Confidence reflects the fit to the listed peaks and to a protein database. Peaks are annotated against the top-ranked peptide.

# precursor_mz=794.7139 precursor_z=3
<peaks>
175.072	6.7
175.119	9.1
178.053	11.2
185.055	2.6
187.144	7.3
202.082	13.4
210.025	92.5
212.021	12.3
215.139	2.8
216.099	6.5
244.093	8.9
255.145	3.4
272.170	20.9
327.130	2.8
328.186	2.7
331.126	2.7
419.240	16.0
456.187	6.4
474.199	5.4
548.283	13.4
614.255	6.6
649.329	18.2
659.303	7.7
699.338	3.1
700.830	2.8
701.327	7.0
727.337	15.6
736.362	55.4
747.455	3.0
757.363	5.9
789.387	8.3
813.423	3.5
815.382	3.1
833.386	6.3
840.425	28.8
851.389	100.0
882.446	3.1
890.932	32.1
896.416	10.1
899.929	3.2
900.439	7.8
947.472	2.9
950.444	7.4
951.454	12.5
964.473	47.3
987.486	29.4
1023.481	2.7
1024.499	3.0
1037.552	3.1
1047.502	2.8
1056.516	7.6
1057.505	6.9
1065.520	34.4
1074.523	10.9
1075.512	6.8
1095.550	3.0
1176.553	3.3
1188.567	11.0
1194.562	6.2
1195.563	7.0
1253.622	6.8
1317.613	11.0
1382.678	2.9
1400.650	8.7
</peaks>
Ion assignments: y1 +R (175.119) | y2 +P (272.170) | y3 +F (419.240) | y4 +E (548.283) | y5 +T (649.329) | y6 +S (736.362) | y7 +D (851.389) | y8 +L (964.473) | y9 +T (1065.520) | y10 +E (1194.562) | b2 +SS (175.072) | b7 (614.255) | b8 +L (727.337) | b9 +L (840.425) | b10 +F (987.486) | b11 +S (1074.523) | b12 +N (1188.567) | b13 +E (1317.613) | b13^2 (659.303) | y2-NH3 (255.145) | y7-H2O (833.386) | y9-H2O (1047.502) | y10-H2O (1176.553) | b3-H2O (244.093) | b11-H2O (1056.516) | b14-H2O (1400.650) | b14-H2O^2 (700.830) | b15-H2O^2 (757.363) | b16-NH3^2 (815.382) | a8 (699.338) | internal TL-CO (187.144) | internal SN (202.082) | internal TL (215.139) | internal GGT (216.099) | internal SNE (331.126) | y10 M+1 (1195.563)
Best hit: SSSGGTHLLFSNETLDSTEFPR, very strong, 99%
Elemental formula: C102H156N28O38; Cleavages seen: 16 of 21; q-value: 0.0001; Measured neutral mass: 2381.120 Da

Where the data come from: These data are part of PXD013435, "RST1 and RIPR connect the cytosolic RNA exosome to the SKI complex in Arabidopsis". The sample was sourced from Arabidopsis thaliana. Protease for the digest: trypsin. For these measurements the instrument was Q Exactive.